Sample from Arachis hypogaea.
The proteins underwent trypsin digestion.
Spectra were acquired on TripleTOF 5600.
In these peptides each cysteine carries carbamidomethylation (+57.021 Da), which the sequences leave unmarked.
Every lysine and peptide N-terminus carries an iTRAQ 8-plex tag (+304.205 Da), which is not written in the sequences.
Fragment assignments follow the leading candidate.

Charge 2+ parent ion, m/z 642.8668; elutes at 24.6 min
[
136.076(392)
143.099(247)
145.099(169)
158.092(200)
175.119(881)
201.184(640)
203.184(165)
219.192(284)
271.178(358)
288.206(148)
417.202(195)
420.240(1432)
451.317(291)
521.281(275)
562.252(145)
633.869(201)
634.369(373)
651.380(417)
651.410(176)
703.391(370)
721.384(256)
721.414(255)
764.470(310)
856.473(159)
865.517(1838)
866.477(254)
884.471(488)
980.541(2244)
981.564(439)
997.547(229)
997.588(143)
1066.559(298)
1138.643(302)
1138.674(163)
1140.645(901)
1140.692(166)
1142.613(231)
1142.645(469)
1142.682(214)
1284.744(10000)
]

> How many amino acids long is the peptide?
A total of 8 residues.

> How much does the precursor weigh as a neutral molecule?
By the relation M = (m/z − 1.00728) × 2, M is 1283.719 Da.

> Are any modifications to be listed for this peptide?
No reportable modification.

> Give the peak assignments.
y1	175.119
y2	288.206
y5	651.380
y6	764.470
y7	865.517
b1	420.240
b2	521.281
b3	634.369
b4	721.414
b5	884.471
b6	997.547
y1-NH3	158.092
y2-NH3	271.178
b4-H2O	703.391
a5	856.473
precursor-H2O²⁺	633.869
precursor	1284.744
Y immonium	136.076

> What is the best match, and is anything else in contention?
DTISYILR
Reliability: high, 99%

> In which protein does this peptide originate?
Uncharacterized protein (Ahy_A05g023777, A0A445D4P0), residues 153 to 160.

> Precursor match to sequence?
Theoretical m/z 642.8769; mass error -15.7 ppm.